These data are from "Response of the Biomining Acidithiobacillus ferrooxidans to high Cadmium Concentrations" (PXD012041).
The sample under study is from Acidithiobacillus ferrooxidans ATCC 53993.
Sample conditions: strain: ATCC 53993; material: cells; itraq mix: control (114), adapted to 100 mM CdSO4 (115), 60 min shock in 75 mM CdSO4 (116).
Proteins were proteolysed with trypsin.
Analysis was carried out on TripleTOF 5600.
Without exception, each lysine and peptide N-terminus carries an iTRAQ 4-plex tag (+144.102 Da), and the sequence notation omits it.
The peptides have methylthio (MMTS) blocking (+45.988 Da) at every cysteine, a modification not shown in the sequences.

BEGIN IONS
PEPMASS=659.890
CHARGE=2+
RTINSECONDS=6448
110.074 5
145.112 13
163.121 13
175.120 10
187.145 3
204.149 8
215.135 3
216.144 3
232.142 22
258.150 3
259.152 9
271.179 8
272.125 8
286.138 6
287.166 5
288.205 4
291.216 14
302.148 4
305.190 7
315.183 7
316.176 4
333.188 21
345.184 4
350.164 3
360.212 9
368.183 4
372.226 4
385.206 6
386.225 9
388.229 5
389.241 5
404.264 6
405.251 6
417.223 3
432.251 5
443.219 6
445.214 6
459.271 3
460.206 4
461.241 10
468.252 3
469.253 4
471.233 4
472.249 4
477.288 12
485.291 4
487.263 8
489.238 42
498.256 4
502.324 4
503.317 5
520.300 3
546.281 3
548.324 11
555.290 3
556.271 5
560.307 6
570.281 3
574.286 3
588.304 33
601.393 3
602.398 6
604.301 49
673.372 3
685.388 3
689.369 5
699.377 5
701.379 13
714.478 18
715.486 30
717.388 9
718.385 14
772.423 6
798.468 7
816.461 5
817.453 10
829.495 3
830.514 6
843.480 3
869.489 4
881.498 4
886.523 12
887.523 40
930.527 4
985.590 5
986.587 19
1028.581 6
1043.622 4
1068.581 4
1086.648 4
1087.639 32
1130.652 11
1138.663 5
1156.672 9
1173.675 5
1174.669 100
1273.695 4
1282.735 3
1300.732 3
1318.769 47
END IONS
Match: STVGDIVLTLR via the M+1 peak 85% or STVPQIFIGGR 10%
The evidence is split between these peptides.
Chemical formula: C55[13C]3H104N15[15N]O18
Calculated mass: 1316.7786 Da
Bond coverage: 8 of 10
Precursor neutral mass: 1317.765 Da (M+1 peak)
Stretches of unproven order: G4-D5, L8-T9
Explained peaks, taking the likeliest candidate:
- b5, 604.301
- y8 iso1, 887.523
- y6 iso1, 715.486
- b1, 232.142
- b2, 333.188
- y9 iso1, 986.587
- y6, 714.478
- b6 iso1, 718.385
- y8, 886.523
- y1, 175.120
- b6, 717.388
- a1, 204.149
- int(VGD), 272.125
- y2-NH3, 271.179
- b2-H2O, 315.183
- a2, 305.190
- y5 iso1, 602.398
- int(GDI), 286.138
- a3, 404.264
- int(VGDI), 385.206
- b3, 432.251
- y9, 985.590
- b7, 816.461
- b6-H2O, 699.377
- y3-NH3, 372.226
- y10, 1086.648
- y2, 288.205
- y5, 601.393